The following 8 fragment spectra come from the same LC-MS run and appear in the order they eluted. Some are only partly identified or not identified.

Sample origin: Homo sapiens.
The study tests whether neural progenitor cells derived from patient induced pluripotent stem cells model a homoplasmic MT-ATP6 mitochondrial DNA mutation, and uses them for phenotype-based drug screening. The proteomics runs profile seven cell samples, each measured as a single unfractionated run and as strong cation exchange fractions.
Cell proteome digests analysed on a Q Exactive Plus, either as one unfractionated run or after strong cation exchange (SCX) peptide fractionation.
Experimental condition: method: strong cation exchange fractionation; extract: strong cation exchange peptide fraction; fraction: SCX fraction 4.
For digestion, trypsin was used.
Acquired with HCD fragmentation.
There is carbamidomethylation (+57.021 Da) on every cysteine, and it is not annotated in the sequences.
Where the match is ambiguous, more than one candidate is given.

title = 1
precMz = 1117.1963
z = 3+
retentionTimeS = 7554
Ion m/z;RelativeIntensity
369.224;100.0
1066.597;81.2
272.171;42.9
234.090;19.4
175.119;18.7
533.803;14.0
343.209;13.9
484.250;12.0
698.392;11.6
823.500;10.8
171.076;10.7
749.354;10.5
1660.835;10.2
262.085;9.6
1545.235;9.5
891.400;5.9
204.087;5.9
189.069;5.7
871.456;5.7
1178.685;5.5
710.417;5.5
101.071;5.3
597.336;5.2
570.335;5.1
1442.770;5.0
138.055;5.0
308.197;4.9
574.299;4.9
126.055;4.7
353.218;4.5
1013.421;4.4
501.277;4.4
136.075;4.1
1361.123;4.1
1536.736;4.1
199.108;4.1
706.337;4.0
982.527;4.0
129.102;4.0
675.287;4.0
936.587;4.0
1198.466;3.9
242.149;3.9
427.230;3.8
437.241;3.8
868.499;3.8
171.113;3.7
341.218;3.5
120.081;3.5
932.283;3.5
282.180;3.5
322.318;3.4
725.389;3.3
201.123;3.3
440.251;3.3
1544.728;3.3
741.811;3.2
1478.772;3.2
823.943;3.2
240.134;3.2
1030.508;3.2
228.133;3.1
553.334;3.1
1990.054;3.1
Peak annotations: y1+ +R (175.12), y2+ +P (272.17), y3+ +P (369.22), y4+ +D (484.25), y5+ +L (597.34), y6+ +L (710.42), y7+ +L (823.50), y8+ +L (936.59), y10+ +NQ (1178.69), b2+ +CT (262.09), b21-NH3++ (1198.47), a2+ (234.09), int TP-CO (171.11), int TP (199.11), int QL (242.15), int PPI (308.20), int PPIE (437.24), Q immonium (101.07)
Assignment: CTPPIEASQCHEAEMTDNVNQLLLLDPPR via the M+1 peak (85%); other (15%)

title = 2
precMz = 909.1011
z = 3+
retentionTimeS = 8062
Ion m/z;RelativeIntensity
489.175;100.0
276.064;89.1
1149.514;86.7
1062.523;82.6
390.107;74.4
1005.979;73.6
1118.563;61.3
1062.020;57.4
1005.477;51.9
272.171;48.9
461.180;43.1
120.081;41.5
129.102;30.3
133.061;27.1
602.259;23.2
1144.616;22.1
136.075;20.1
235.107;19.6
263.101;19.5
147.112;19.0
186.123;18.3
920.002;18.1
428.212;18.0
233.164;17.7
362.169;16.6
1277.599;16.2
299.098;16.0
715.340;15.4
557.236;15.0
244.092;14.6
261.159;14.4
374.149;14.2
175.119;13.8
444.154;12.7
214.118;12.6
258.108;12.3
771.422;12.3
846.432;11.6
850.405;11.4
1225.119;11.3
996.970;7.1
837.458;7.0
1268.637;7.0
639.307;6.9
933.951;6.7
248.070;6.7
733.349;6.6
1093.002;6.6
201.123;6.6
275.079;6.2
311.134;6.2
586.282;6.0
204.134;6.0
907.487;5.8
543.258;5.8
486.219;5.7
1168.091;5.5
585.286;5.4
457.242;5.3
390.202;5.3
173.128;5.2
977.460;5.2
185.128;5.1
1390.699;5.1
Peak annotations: y1+ +R (175.12), y2+ +P (272.17), y8+ (850.41), y11+ +PSD (1149.51), y12+ +K (1277.60), y12++ (639.31), y13+ +L (1390.70), y19++ (1005.48), y20++ +L (1062.02), y21++ +I (1118.56), y22++ +V (1168.09), y23++ +N (1225.12), b2+ +DC (276.06), b3+ +N (390.11), b4+ +V (489.18), b5+ +I (602.26), b6+ +L (715.34), y19-NH3++ (996.97), a2+ (248.07), a4+ (461.18), int NV-CO (186.12), int NV (214.12), int FL-CO (233.16), int SF (235.11), int QE (258.11), int FL (261.16), int CN (275.08), int CNV (374.15), int EFL (390.20), int KPSD (428.21), F immonium (120.08), y19++ iso1 (1005.98), y20++ iso1 (1062.52)
Assignment: DCNVILGSAQEFLKPSDSFSAGEPR via the M+1 peak (90%)

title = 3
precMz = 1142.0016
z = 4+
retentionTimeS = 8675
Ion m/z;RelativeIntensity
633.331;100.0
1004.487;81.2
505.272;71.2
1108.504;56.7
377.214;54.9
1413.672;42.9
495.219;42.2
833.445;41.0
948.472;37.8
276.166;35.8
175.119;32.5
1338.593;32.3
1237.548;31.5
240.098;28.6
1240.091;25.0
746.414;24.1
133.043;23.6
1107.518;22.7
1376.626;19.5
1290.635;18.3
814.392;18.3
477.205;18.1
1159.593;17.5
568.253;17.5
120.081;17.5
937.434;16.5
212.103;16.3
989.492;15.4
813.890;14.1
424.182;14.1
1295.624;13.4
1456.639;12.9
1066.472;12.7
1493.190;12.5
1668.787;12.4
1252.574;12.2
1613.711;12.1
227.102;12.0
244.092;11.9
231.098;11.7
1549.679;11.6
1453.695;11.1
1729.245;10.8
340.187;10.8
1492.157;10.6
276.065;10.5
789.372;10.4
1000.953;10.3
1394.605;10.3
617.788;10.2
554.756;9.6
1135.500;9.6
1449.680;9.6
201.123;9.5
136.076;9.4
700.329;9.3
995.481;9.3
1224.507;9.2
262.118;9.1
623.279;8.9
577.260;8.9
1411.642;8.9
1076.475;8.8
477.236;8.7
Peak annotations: y1+ +R (175.12), y2+ +T (276.17), y3+ +T (377.21), y4+ +Q (505.27), y5+ +Q (633.33), y6+ +I (746.41), y7+ +S (833.45), y8+ +D (948.47), y9+ +C (1108.50), y9++ (554.76), y10+ +E (1237.55), y11+ +T (1338.59), b5+ (623.28), b9+ (937.43), b10+ +E (1066.47), b11++ +S (577.26), b12+ +V (1252.57), b13++ +F (700.33), b15++ +NI (813.89), b18++ +CDV (1000.95), b25++ (1376.63), b26++ +C (1456.64), b27++ +A (1492.16), b28++ +N(deam) (1549.68), b29+++ +E (1076.48), b31++ +TE (1729.25), b11-H2O+ (1135.50), b11-H2O++ (568.25), b12-H2O++ (617.79), a2+ (201.12), int ET (231.10), int FN (262.12), int CD (276.07), F immonium (120.08), C(cam) immonium (133.04), b15++ iso1 (814.39)
Assignment: DIEQHSAGVESVFNICDVLLHDSDACAN(deam)ETECDSIQQTTR (70%); DIEQHSAGVESVFNICDVLLHDSDACANETECDSIQQTTR via the M+1 peak (30%)

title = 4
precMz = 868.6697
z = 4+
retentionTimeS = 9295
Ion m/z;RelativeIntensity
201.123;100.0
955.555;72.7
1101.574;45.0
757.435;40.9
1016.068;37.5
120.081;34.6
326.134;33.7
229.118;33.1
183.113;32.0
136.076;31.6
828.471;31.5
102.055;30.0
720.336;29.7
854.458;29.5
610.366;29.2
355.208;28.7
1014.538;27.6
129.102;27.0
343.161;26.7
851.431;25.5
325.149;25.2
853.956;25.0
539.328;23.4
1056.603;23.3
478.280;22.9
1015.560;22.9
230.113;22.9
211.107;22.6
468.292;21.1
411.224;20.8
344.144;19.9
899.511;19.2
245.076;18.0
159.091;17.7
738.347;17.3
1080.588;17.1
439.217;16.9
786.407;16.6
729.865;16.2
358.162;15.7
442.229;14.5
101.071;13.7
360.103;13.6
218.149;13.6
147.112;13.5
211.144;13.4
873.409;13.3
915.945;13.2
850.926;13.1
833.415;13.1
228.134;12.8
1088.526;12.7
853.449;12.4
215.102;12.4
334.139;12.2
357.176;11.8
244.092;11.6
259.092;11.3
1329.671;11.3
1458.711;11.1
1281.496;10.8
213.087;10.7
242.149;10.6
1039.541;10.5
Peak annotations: y1+ +K (147.11), y2+ +A (218.15), y3+ +H (355.21), y4+ +L (468.29), y5+ +A (539.33), y6+ +A (610.37), y7+ +F (757.44), y8+ +A (828.47), y9+ +A (899.51), y10+ +D (1014.54), y11+ +S (1101.57), y13+ +DL (1329.67), y14+ +E (1458.71), y14++ (729.87), y15++ +I (786.41), y16++ +E (850.93), b2+ +EV (229.12), b3+ +D (344.14), y1-H2O+ (129.10), b2-H2O+ (211.11), b3-H2O+ (326.13), b4-H2O+ (439.22), b10-H2O+ (1039.54), a1+ (102.06), a2+ (201.12), int PD (213.09), int VD (215.10), int LQ (242.15), int EN (244.09), int DE (245.08), int EE (259.09), int DLQ (357.18), int IED (358.16), Q immonium (101.07), F immonium (120.08), y16++ iso1 (851.43)
Assignment: EVDLQSLKGSPDEENEEIEDLSDAAFAALHAK via the M+1 peak (90%)

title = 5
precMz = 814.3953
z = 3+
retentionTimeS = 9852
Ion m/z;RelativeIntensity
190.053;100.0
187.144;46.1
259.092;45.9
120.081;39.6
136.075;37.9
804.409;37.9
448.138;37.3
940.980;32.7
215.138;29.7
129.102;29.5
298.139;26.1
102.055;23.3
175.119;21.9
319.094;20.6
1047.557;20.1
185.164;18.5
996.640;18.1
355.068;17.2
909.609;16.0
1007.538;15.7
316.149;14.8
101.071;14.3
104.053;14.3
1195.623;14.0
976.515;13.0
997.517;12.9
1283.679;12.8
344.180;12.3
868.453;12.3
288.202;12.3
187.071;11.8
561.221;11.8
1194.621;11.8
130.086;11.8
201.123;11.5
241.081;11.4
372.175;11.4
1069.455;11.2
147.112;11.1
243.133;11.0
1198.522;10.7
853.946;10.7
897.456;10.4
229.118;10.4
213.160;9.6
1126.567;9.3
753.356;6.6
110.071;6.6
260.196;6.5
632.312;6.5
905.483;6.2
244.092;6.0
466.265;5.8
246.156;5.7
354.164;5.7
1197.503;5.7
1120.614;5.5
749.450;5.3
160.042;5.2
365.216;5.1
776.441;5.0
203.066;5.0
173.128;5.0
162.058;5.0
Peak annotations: y1+ +R (175.12), y6+ (776.44), y7+ +E (905.48), y8+ +A (976.52), y9+ +A (1047.56), y10+ +F (1194.62), y14++ (804.41), y15++ +V (853.95), y16++ +S (897.46), y17++ +S (940.98), y18++ +L (997.52), y20++ +EE (1126.57), b1+ +(ac)-M(ox) (190.05), b2+ +E (319.09), b3+ +E (448.14), b4+ +L (561.22), a1+ (162.06), int LS-CO (173.13), int GE (187.07), int LS (201.12), int EL-CO (215.14), int EE-H2O (241.08), int EL (243.13), int EE (259.09), int EEL-H2O (354.16), int EEL (372.18), Q immonium (101.07), E immonium (102.06), M immonium (104.05), F immonium (120.08), y10+ iso1 (1195.62)
Assignment: (ac)-M(ox)EELSSVGEQVFAAECILSKR (99%)

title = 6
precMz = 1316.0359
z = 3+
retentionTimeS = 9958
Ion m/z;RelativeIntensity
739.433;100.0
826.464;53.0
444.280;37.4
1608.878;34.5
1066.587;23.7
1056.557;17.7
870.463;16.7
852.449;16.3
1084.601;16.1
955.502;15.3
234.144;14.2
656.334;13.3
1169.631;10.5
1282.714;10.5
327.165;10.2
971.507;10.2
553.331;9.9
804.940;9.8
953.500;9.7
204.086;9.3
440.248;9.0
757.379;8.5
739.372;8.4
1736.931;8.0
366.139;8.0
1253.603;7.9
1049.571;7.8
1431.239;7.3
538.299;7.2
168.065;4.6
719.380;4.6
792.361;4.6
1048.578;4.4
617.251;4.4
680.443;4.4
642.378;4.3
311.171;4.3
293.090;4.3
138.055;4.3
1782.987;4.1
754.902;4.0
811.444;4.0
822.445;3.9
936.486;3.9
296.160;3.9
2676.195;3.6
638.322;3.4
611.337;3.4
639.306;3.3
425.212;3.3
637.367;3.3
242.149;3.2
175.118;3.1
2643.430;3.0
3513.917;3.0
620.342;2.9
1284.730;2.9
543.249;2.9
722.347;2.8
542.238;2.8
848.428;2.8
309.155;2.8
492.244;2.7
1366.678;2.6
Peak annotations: y2+ +SK (234.14), y4+ +PL (444.28), y6+ +PT (642.38), y7+ +P (739.43), y8+ +S (826.46), y9+ +E (955.50), y10+ +T (1056.56), y11+ +L (1169.63), y12+ +L (1282.71), y15+ +PTQ (1608.88), y15++ (804.94), y17+ +GA (1736.93), y28++ (1431.24), b8+ (656.33), b9+ +T (757.38), b10+ +L (870.46), b11+ +T (971.51), b12+ +L (1084.60), b4-H2O+ (311.17), b6-H2O+ (425.21), b8-H2O+ (638.32), b8-NH3+ (639.31), b9-H2O+ (739.37), b10-H2O+ (852.45), b11-H2O+ (953.50), b12-H2O+ (1066.59), int QL (242.15), int PPT (296.16), int PTQ-H2O (309.16), int PTQ (327.17), int PTQL (440.25), int PTQLL (553.33), int PVNNLV (637.37)
Assignment: LTGGGGNVTLTLPVNNLVNASDTGAPTQLLTESPPTPLSK via the M+1 peak (90%)

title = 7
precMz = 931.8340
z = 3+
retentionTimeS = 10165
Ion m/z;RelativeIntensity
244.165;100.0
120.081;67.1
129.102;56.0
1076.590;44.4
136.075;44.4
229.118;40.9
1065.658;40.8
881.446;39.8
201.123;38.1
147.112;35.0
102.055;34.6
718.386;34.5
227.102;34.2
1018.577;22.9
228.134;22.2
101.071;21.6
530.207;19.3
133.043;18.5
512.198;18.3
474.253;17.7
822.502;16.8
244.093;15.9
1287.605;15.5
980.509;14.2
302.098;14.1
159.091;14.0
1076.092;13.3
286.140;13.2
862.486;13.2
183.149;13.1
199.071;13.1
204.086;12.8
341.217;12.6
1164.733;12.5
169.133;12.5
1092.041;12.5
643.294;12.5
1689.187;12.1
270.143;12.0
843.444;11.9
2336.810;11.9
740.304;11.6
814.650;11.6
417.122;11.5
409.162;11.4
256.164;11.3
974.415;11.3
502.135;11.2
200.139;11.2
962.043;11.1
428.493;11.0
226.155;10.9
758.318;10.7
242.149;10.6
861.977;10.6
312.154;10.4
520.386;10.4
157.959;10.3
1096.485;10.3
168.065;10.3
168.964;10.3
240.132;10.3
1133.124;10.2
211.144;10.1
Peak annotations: y1+ +K (147.11), y2+ +P (244.17), y10+ (1065.66), y11+ +V (1164.73), y16++ (861.98), y18++ +SL (962.04), y19++ +L (1018.58), y20++ +D (1076.09), b2+ +LD (229.12), b3+ +G (286.14), b5+ +N(deam)E (530.21), b6+ +L (643.29), b7+ +D (758.32), y1-H2O+ (129.10), y2-H2O+ (226.16), b5-H2O+ (512.20), b7-H2O+ (740.30), a2+ (201.12), int LAA (256.16), int GN(deam)E (302.10), int DGN(deam)E (417.12), E immonium (102.06), y16++ iso1 (862.49)
Assignment: LDGN(deam)ELDLSLSDLNEVPVKELAALPK (90%)

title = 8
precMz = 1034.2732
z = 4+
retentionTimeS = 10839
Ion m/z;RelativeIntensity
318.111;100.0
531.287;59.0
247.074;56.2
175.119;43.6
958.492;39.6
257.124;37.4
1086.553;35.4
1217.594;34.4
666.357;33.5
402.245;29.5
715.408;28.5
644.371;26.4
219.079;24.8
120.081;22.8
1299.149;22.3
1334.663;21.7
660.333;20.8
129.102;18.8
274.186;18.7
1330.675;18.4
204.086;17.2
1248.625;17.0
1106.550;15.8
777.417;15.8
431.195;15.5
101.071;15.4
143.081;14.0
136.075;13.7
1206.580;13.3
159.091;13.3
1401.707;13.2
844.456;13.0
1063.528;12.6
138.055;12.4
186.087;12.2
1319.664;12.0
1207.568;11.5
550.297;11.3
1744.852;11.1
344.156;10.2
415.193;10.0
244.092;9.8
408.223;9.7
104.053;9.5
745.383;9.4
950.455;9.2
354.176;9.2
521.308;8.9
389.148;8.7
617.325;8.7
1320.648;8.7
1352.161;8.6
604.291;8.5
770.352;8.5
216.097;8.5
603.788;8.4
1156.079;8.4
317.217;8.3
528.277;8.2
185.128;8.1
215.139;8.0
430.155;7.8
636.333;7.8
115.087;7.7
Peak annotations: y1+ +R (175.12), y2+ +V (274.19), y3+ +Q (402.25), y4+ +E (531.29), y5+ +I (644.37), y6+ +A (715.41), y7+ +E (844.46), y8+ +N (958.49), y9+ +Q (1086.55), y10+ +M (1217.59), y11+ +L (1330.68), y12+ +A (1401.71), y15+ +SQQ (1744.85), b2+ +AA (143.08), b3+ +N (257.12), b4+ +P (354.18), b6+ +PV (550.30), b8+ +NI (777.42), b12+ (1206.58), b13+ +L (1319.66), a2+ (115.09), int AL (185.13), int AN (186.09), int TI (215.14), int SQ (216.10), int DQ (244.09), int SQQ (344.16), int NPPV (408.22), int SQQA (415.19), int DADQ (430.16), int PPVNI (521.31), int PPVNID (636.33), Q immonium (101.07), M immonium (104.05), W immonium (159.09)
Assignment: AANPPVNIDADQLLGIGQNWSTISQQALMQNEAIEQVR via the M+1 peak (85%); other (15%)